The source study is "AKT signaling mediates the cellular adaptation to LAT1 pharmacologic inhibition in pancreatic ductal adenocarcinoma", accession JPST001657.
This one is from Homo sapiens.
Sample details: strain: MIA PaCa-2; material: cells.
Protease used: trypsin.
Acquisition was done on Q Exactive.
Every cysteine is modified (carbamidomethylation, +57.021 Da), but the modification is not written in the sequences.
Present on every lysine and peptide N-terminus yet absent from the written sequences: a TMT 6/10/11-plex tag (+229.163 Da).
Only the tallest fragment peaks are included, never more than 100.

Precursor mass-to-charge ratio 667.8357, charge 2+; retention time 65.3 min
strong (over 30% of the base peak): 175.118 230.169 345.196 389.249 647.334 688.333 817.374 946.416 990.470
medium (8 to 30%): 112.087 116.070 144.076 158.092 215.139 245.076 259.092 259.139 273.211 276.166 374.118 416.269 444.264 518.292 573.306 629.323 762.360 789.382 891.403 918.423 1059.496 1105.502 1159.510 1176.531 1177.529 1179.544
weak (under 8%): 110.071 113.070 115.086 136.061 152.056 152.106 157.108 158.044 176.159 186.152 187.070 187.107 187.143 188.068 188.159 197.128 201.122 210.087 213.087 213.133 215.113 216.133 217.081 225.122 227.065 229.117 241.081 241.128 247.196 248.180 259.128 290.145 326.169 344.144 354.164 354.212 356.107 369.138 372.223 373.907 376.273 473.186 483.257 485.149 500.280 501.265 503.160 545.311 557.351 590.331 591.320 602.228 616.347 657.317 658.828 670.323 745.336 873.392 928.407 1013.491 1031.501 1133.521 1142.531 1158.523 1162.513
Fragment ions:
y1	175.118
y2	276.166
y3	389.249
y4	518.292
y5	647.334
y6	762.360
y7	891.403
y8	990.470
b1	345.196
b2	444.264
b3	573.306
b4	688.333
b5	817.374
b6	946.416
b7	1059.496
y1-H2O	157.108
y1-NH3	158.092
y2-NH3	259.139
y3-NH3	372.223
y4-H2O	500.280
y4-NH3	501.265
y5-H2O	629.323
y6-NH3	745.336
y7-H2O	873.392
b4-H2O	670.323
b6-H2O	928.407
b8-H2O	1142.531
a2	416.269
a3	545.311
a5	789.382
a6	918.423
a7	1031.501
prec-H2O(2+)	658.828
internal LT-CO	187.143
internal LT-H2O	197.128
internal VE-CO	201.122
internal LT	215.139
internal ED-CO	217.081
internal ED-H2O	227.065
internal VE	229.117
internal EE-H2O	241.081
internal ED	245.076
internal EE	259.092
internal VED	344.144
internal EDE-H2O	356.107
internal EDE	374.118
internal VEDE	473.186
internal EDEE	503.160
immonium R-NH3	112.087
cleaved tag	230.169
Leading candidate: DVEDEELTR (99%)
Elemental formula: C52[13C]4H92N13[15N]O23 | Precursor error: +0.3 ppm | Cleavages seen: 8 of 8 | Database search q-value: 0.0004 | Protein match: RNA-binding protein 45 (RBM45, Q8IUH3) | Residues: 114-122 | Neutral mass: 1333.657 Da | Order not shown by the fragments: none